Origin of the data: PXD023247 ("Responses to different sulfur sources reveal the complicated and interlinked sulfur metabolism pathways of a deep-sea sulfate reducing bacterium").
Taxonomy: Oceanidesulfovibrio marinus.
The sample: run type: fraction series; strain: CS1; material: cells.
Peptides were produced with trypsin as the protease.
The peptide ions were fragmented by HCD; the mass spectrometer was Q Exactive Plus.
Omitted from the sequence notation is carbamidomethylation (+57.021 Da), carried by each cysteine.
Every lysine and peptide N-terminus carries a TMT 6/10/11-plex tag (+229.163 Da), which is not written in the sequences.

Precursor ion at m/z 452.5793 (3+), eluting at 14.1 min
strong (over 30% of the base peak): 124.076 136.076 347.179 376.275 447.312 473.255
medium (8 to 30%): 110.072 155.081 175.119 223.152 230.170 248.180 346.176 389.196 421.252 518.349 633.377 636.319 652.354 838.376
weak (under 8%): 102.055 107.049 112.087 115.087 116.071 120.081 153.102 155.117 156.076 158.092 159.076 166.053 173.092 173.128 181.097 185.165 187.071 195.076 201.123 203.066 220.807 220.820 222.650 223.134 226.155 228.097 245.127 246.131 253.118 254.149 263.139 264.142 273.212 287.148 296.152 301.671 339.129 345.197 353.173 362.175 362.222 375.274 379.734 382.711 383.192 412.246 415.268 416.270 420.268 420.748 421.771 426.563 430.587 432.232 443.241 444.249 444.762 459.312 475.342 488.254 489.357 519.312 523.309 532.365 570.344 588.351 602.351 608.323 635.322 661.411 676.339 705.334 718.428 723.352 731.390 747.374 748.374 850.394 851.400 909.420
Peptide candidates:
1) DQYSDAAK, confident
PTMs: only the fixed ones
Calculated monoisotopic mass: 1354.7134 Da
Error: +1.9 ppm
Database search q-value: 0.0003
Observed mass: 1354.716 Da
Cleavage: one end was not made by the enzyme
Order taken from the database: none
Annotated peaks: y1 = 376.275 | y2 = 447.312 | y3 = 518.349 | y4 = 633.377 | b1 = 345.197 | b2 = 473.255 | b3 = 636.319 | b4 = 723.352 | b5 = 838.376 | b6 = 909.420 | b4-H2O = 705.334 | a3 = 608.323 | imm. Y = 136.076 | tag ion = 230.170